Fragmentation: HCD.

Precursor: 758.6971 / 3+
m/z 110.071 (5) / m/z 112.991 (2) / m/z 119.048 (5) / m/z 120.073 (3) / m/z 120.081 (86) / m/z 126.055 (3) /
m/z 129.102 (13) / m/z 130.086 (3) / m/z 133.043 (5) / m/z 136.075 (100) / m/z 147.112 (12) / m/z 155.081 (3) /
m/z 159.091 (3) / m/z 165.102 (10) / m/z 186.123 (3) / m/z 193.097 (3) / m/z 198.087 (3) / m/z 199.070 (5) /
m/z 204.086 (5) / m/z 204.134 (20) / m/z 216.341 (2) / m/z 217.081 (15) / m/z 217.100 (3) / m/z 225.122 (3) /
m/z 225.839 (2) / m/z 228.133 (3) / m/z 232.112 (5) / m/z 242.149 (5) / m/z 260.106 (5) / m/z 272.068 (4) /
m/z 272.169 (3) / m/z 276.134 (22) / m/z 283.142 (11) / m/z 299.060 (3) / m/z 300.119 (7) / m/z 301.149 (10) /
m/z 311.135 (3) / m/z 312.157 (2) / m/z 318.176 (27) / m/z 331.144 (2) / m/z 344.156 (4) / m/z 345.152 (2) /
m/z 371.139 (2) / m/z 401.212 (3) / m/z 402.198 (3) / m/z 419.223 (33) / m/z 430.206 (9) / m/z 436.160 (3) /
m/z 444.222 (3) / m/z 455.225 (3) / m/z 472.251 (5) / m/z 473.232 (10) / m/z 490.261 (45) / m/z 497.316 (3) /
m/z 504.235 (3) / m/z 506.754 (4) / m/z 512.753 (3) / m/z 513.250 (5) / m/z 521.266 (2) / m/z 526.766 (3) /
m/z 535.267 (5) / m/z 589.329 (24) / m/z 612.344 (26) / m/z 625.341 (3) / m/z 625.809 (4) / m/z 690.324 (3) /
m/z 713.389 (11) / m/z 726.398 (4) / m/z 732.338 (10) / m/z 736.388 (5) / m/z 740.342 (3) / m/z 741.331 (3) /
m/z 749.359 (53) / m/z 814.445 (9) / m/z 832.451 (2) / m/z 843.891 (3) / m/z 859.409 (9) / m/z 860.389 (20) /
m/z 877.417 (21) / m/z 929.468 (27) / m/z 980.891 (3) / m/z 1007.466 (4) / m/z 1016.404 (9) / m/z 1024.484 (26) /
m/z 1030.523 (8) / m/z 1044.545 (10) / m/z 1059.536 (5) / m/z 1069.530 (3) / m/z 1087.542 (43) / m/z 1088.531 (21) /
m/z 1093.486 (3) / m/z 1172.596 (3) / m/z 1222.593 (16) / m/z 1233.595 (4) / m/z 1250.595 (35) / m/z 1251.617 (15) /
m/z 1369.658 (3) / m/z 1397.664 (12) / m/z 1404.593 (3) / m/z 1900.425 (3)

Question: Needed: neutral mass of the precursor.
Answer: 2273.069 Da = 3 × (m/z − 1.00728).

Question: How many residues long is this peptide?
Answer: It contains 20 residues.

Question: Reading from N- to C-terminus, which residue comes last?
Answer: K (lysine).

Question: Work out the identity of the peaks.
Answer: y1 +K at 147.112, y2 +G at 204.134, y3 +N at 318.176, y4 +T at 419.223, y5 +A at 490.261, y6 +V at 589.329, y7 +C[+57.0215] at 749.359, y8 +Q at 877.417, y9 +F at 1024.484, b4 at 497.316, b5 +D at 612.344, b6 +T at 713.389, b7 +T at 814.445, b8 +D at 929.468, b9 +T at 1030.523, b10 +G at 1087.542, b11 +Y at 1250.595, b11 2+ at 625.809, b12 +F at 1397.664, y1-H2O at 129.102, y1-NH3 at 130.086, y2-H2O at 186.123, y3-NH3 at 301.149, y4-H2O at 401.212, y4-NH3 at 402.198, y5-H2O at 472.251, y5-NH3 at 473.232, y7-NH3 at 732.338, y8-H2O at 859.409, y8-NH3 at 860.389, y8-H2O 2+ at 430.206, y9-NH3 at 1007.466, y9-NH3 2+ at 504.235, b9-H2O 2+ at 506.754, b10-H2O at 1069.530, b10-H2O 2+ at 535.267, b12-H2O 2+ at 690.324, a10 at 1059.536, internal DT-H2O at 199.070, internal DT at 217.081, internal NL at 228.133, internal C[+57.0215]V-CO at 232.112, internal C[+57.0215]V at 260.106, internal FQ at 276.134, internal YF-CO at 283.142, internal YF at 311.135, internal C[+57.0215]VA at 331.144, internal ATNG at 344.156, immonium F at 120.081, immonium C(cam) at 133.043, immonium Y at 136.075

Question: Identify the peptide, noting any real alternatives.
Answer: IRNLDTTDTGYFQC[+57.0215]VATNGK
Chance of being right: 0.99

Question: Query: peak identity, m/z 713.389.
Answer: You are looking at b6 at m/z 713.389, which corresponds to the first 6 residues (IRNLDT), charge 1+.